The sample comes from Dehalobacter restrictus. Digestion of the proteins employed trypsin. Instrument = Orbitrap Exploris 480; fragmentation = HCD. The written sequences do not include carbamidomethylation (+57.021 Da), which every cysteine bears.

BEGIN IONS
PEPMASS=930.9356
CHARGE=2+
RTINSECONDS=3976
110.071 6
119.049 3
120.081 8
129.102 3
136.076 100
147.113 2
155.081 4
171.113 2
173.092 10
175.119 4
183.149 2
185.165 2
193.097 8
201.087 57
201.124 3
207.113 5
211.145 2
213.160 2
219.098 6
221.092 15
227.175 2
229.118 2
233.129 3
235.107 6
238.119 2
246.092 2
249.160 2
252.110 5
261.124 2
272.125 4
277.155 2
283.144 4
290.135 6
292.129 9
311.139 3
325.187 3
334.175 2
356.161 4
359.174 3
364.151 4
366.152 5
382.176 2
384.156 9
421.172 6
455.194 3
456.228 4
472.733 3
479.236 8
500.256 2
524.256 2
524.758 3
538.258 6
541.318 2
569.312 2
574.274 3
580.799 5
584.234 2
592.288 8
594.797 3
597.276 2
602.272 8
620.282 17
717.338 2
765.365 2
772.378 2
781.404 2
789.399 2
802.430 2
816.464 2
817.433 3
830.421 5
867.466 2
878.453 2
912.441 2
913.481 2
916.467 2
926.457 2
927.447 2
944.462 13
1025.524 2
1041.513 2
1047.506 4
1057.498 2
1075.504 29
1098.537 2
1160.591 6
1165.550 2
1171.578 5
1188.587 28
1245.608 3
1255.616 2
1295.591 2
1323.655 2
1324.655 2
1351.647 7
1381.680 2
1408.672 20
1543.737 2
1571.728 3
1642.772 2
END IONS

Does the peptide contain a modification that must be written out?
No, none.

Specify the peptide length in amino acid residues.
It has 16 residues.

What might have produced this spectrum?
* YFATHPINMIYGYAEA | 99%

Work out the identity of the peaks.
110.071 Imm-H; 120.081 Imm-F; 136.076 Imm-Y; 155.081 int(AT-H2O); 173.092 int(AT); 183.149 int(PI-CO); 193.097 int(YG-CO); 201.087 y2-H2O; 207.113 int(YA-CO); 211.145 int(PI); 219.098 y2; 221.092 int(YG); 235.107 int(YA); 246.092 int(NM); 249.160 int(IY-CO); 272.125 y3-H2O; 277.155 int(IY); 283.144 a2; 290.135 y3; 292.129 int(GYA); 311.139 b2; 325.187 int(PIN); 334.175 int(IYG); 359.174 int(INM); 364.151 int(YAE); 382.176 b3; 384.156 int(YGY); 421.172 int(GYAE); 455.194 int(YGYA); 456.228 int(PINM); 472.733 b8^2; 538.258 b9^2; 569.312 int(PINMI); 592.288 a5; 594.797 b10^2; 602.272 b5-H2O; 620.282 b5; 717.338 b6; 802.430 a7; 830.421 b7; 916.467 a8; 926.457 b8-H2O; 944.462 b8; 1047.506 a9; 1057.498 b9-H2O; 1075.504 b9; 1160.591 a10; 1188.587 b10; 1323.655 a11; 1324.655 a11 13C; 1351.647 b11; 1408.672 b12; 1543.737 a13; 1571.728 b13; 1642.772 b14

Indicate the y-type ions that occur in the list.
y2 and y3.

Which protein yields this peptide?
Aminotransferase class V-fold PLP-dependent enzyme (GQ588_14475, A0A857DK66), residues 243 to 258.

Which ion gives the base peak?
You are looking at Imm-Y at m/z 136.076, which corresponds to the immonium ion of tyrosine.